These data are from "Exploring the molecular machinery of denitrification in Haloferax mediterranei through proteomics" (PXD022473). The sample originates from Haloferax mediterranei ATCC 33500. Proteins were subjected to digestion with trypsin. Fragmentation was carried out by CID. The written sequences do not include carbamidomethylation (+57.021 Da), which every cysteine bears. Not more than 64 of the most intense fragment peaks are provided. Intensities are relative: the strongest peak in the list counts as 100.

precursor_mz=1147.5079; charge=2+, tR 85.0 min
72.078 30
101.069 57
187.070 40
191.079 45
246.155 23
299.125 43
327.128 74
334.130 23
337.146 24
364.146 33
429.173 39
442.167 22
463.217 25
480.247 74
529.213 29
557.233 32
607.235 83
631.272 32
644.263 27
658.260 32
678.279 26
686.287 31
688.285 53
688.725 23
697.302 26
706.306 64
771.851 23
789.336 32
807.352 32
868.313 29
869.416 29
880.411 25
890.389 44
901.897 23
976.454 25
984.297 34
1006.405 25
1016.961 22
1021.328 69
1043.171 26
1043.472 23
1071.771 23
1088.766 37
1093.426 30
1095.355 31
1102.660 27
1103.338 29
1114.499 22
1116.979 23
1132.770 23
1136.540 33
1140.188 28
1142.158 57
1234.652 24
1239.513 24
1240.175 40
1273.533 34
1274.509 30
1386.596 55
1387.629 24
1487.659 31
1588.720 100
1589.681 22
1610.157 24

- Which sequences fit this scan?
  1. ADGTFDVTTLDDYDGLDAYAR, 99%

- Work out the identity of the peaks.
  72.078: V immonium | 187.070: b2 | 246.155: y2 | 327.128: b4-H2O | 364.146: int(TFD) | 463.217: int(TFDV) | 480.247: y4 | 607.235: b6 | 688.285: b7-H2O | 706.306: b7 | 789.336: b8-H2O | 807.352: b8 | 880.411: y8 | 890.389: b9-H2O | 901.897: y16^2 | 1016.961: y18-H2O^2 | 1043.472: y9 | 1273.533: y11 | 1386.596: y12 | 1487.659: y13 | 1588.720: y14